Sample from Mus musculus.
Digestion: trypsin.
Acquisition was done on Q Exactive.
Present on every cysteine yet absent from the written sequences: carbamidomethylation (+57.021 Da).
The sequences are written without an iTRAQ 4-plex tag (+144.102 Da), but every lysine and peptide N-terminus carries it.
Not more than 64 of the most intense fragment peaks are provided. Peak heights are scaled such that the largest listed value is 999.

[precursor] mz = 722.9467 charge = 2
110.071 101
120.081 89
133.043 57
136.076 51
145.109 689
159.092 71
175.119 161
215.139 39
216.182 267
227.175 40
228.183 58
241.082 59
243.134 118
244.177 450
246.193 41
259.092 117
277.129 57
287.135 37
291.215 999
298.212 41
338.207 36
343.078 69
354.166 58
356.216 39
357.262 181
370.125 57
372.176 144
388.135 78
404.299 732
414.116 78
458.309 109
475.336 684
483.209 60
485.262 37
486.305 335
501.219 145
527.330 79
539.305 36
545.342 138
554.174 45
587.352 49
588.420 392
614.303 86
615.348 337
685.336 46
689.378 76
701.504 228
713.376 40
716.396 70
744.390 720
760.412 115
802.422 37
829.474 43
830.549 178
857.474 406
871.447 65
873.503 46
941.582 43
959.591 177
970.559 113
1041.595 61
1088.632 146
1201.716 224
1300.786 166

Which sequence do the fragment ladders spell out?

Precursor at m/z 722.9467 and 2+, hence neutral mass 1443.879 Da.

y series | from C-terminus | start H2O + H+ (19.018):
y1 291.215: +272.197 = K(+144.10)
y2 404.299: +113.084 = L/I
y3 475.336: +71.037 = A
y4 588.420: +113.084 = L/I
y5 701.504: +113.084 = L/I
y6 830.549: +129.045 = E
y7 959.591: +129.042 = E
y8 1088.632: +129.041 = E
y9 1201.716: +113.084 = L/I
Between the last y ion and the whole peptide (MH+): 243.17 = V with the terminal +144.10

b series read N-terminus first; origin at a proton (1.007):
b1 244.177: +243.170 = V with the terminal +144.10
b2 357.262: +113.085 = L/I
b3 486.305: +129.043 = E
b4 615.348: +129.043 = E
b5 744.390: +129.042 = E
b6 857.474: +113.084 = L/I
b7 970.559: +113.085 = L/I
b8 1041.595: +71.036 = A
Last b ion to MH+ minus water: 385.28 = perhaps K(+144.10) + L/I (order unknown)

The assignment is VLEEELLALK, and calculation gives its mass as 1443.879 Da. Caveat: nothing in these steps tells L from I.

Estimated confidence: confident
Ions assigned: y1 291.215 | y2 404.299 | y3 475.336 | y4 588.420 | y5 701.504 | y6 830.549 | y7 959.591 | y8 1088.632 | y9 1201.716 | b1 244.177 | b2 357.262 | b3 486.305 | b4 615.348 | b5 744.390 | b6 857.474 | b7 970.559 | b8 1041.595 | y7-H2O 941.582 | a1 216.182 | a3 458.309 | a4 587.352 | a5 716.396 | a6 829.474 | int LE-CO 215.139 | int LL 227.175 | int EE-H2O 241.082 | int LE 243.134 | int EE 259.092 | int LLA 298.212 | int ELL-H2O 338.207 | int LEE-H2O 354.166 | int ELL 356.216 | int EEE-H2O 370.125 | int LEE 372.176 | int EEE 388.135 | int EELL 485.262 | int LEEE 501.219 | cleaved tag 145.109